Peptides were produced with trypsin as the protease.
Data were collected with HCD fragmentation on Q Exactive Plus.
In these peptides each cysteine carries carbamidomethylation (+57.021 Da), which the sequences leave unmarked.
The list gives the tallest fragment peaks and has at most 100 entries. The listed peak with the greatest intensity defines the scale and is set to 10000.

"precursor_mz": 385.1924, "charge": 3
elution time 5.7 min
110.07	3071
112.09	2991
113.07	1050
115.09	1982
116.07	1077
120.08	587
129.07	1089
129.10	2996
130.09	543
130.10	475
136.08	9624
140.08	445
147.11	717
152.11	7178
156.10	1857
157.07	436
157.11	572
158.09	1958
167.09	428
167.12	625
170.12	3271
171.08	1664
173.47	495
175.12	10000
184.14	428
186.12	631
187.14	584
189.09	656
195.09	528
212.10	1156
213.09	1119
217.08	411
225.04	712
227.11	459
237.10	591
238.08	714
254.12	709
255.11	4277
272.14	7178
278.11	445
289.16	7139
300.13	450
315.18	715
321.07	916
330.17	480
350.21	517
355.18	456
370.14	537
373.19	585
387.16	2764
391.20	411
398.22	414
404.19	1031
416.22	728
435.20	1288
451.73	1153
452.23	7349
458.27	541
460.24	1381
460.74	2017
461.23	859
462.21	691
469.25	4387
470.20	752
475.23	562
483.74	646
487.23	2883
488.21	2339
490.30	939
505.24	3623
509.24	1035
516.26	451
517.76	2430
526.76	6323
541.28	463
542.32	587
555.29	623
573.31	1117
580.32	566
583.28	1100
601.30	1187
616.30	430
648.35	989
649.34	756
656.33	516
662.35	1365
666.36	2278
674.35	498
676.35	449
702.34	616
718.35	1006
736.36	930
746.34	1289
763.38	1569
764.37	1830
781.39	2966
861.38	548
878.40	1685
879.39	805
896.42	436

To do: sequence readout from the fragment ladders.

The precursor ion (m/z 385.1924, charge 3+) has a neutral mass of 1152.555 Da.

y ions, from the C-terminus, starting at water plus a proton (19.018):
y1 175.12: +156.10 = R
y2 289.16: +114.04 = N
y3 452.23: +163.07 = Y
y(n) 666.36: +214.13 = tentatively L/I + T, order unknown
y(n) 781.39: +115.03 = D
Last y ion to MH+: 372.17 = tentatively W + W

From a start of one proton (1.007), the b ions read from the N-terminal end:
b2 217.08: +216.07 = tentatively D + T, or E + S, order unknown
b3 373.19: +156.11 = R
b4 488.21: +115.02 = D
b(n) 702.34: +214.13 = tentatively L/I + T, order unknown
End of the b ladder to MH+ - H2O: 433.21 = residues left unassigned

Partial sequence: <216.07>RD<214.13>YNR.

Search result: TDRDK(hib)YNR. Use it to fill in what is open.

216.07 = TD (calculated 216.075)
214.13 = K(hib) (calculated 214.132)
Its calculated mass is 1152.552 Da, and the precursor gives 1152.555.

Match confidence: 0.90
Fragment matches:
  112.09 imm R-NH3
  136.08 imm Y
  157.11 y1-H2O
  158.09 y1-NH3
  175.12 y1
  189.09 a2
  217.08 b2
  272.14 y2-NH3
  278.11 int YN
  289.16 y2
  330.17 int DK(hib)
  355.18 b3-H2O
  373.19 b3
  387.16 int DRD
  435.20 y3-NH3
  452.23 y3
  460.24 y6-H2O^2+
  460.74 y6-NH3^2+
  469.25 y6^2+
  470.20 b4-H2O
  488.21 b4
  517.76 y7-H2O^2+
  526.76 y7^2+
  601.30 int DRDK(hib)
  648.35 y4-H2O
  649.34 y4-NH3
  666.36 y4
  674.35 a5
  702.34 b5
  763.38 y5-H2O
  764.37 y5-NH3
  781.39 y5